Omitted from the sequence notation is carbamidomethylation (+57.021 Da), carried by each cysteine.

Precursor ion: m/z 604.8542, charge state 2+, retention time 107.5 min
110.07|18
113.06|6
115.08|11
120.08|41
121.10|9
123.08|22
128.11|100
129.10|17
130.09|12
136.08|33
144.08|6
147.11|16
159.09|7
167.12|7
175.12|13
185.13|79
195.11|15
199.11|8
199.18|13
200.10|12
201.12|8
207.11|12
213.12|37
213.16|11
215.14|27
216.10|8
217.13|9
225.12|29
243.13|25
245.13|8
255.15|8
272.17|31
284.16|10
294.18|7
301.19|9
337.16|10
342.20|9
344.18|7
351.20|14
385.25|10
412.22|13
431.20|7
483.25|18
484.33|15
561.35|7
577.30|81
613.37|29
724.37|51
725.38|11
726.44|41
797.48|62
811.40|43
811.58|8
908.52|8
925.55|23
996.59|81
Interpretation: [+42.0106]-AVAQALEVIPR
Est. probability: 85%
Competing matches: nothing close
Modifications: acetylation on the N-terminus; Formula: C54H93N15O16; Mass error: +1.1 ppm; Explained intensity: 50%; Cleavages seen: 9 of 10; From protein: T-complex protein 1 subunit gamma (Cct3, P80318); Position in protein: 439-449; Protein's organism: Mus musculus
Labelled peaks:
y1	175.12
y2	272.17
y3	385.25
y4	484.33
y5	613.37
y6	726.44
y7	797.48
y8	925.55
y9	996.59
b2	213.12
b3	284.16
b4	412.22
b5	483.25
b7	725.38
y2-NH3	255.15
y8-NH3	908.52
b2-H2O	195.11
a2	185.13
internal AQ	200.10
internal VI	213.16
internal LE-CO	215.14
internal LE-H2O	225.12
internal LE	243.13
internal LEV	342.20

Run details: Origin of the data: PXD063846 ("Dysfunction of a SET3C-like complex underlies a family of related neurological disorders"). Derived from Mus musculus. Sample details: strain: Flp-In T-REx 293; material: cells; genotype: TBLR1 knockout; treatment: bait: wild-type TBLR1-mCherry. Enzyme: trypsin. Method used for fragmentation: HCD.